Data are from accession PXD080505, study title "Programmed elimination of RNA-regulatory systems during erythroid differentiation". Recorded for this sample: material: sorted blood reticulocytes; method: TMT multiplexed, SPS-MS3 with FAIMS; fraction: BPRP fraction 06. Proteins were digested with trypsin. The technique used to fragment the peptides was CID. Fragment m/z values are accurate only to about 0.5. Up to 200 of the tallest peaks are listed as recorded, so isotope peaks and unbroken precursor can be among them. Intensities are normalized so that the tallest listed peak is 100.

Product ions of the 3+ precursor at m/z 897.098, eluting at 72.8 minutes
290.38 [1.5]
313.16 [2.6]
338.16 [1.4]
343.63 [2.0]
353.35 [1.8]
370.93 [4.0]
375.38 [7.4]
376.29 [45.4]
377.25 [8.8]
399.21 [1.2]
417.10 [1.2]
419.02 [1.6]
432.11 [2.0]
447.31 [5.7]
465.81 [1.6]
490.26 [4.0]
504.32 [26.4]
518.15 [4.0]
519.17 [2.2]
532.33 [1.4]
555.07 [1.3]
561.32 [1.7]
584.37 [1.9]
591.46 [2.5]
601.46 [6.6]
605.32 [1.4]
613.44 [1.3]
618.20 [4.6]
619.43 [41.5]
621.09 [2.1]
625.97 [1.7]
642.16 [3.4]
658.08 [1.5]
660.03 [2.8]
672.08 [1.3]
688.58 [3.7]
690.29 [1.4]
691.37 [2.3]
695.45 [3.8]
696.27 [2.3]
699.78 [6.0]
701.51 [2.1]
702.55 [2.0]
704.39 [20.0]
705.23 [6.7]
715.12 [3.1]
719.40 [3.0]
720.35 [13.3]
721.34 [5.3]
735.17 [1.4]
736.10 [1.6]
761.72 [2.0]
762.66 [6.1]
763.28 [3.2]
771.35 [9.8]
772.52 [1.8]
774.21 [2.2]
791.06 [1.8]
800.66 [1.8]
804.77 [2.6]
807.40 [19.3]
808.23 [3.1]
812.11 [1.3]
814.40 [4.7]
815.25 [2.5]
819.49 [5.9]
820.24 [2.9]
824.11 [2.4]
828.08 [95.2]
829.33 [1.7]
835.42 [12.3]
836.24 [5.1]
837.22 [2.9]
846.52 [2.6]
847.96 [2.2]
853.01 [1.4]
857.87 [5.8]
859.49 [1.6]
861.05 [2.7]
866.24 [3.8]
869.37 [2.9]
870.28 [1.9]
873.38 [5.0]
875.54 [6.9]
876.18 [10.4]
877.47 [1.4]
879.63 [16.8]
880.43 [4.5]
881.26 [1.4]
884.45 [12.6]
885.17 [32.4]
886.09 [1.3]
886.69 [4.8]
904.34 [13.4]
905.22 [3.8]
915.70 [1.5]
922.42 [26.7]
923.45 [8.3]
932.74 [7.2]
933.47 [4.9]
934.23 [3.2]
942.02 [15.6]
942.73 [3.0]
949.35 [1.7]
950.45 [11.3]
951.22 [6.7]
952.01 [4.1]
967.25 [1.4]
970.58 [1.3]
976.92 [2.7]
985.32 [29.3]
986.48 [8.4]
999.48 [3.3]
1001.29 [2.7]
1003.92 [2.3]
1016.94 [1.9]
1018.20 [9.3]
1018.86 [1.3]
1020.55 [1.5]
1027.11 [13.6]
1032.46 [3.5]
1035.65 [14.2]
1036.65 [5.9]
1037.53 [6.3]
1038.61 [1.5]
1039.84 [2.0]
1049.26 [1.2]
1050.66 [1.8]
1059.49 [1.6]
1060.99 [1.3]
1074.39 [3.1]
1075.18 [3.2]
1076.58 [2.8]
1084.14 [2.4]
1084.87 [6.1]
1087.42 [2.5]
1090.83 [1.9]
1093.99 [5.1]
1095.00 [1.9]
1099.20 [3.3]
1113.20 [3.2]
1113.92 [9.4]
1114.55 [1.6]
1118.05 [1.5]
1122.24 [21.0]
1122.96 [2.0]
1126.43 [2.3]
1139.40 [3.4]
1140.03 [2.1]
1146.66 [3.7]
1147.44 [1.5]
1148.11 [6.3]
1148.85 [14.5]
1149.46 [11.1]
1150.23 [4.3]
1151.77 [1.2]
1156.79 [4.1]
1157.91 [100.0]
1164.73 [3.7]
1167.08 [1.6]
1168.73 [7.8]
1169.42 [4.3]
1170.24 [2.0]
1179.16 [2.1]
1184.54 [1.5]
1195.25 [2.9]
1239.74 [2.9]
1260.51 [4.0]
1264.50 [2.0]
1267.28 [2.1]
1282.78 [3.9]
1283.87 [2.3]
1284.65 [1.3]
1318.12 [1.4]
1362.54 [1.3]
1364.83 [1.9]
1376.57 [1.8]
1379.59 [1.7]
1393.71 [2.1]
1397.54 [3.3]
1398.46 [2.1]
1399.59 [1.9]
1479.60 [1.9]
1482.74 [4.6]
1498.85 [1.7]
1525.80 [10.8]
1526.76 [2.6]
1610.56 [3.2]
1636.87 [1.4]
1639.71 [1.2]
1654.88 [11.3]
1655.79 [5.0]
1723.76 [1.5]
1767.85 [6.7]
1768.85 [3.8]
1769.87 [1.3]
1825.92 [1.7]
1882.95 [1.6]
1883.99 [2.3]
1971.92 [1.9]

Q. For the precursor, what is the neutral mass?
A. The expression (m/z − 1.00728) × 3 evaluates to 2688.272 Da.

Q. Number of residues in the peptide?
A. It contains 20 residues.

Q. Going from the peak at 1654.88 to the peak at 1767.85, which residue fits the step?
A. The two peaks differ by 112.97; this matches leucine or isoleucine (L/I), residue mass 113.08.

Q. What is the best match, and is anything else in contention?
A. [TMT6plex]-LM[Oxidation]TIMDSMNDQELDSTDGAK[TMT6plex] [probable]

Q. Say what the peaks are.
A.
y1	376.29
y1 isotope	377.25
y2	447.31
b2	490.26
y3	504.32
b3	591.46
y4	619.43
b4 or y11^2+	704.39
y5	720.35
y5 isotope	721.34
b11^2+	763.28
y6	807.40
y6 isotope	808.23
b12^2+	828.08
b5	835.42
b5 isotope	836.24
b13^2+	884.45
y7-H2O	904.34
y7-H2O isotope	905.22
y7	922.42
y7 isotope	923.45
b14^2+	942.02
b6	950.45
b15^2+	985.32
b16-H2O^2+	1027.11
y8	1035.65
y8 isotope	1036.65
b7	1037.53
b7 isotope	1038.61
b18^2+	1122.24
b19^2+	1157.91
b10	1397.54
b10 isotope	1398.46
b11	1525.80
b11 isotope	1526.76
b12	1654.88
b12 isotope	1655.79
b13	1767.85
b13 isotope	1768.85

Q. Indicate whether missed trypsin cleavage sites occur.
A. No, none.

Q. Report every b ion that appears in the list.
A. b2, b3, b5, b6, b7, b10, b11, b12, b13, b14, b15, b18 and b19.

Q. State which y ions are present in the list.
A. y1, y2, y3, y4, y5, y6, y7 and y8.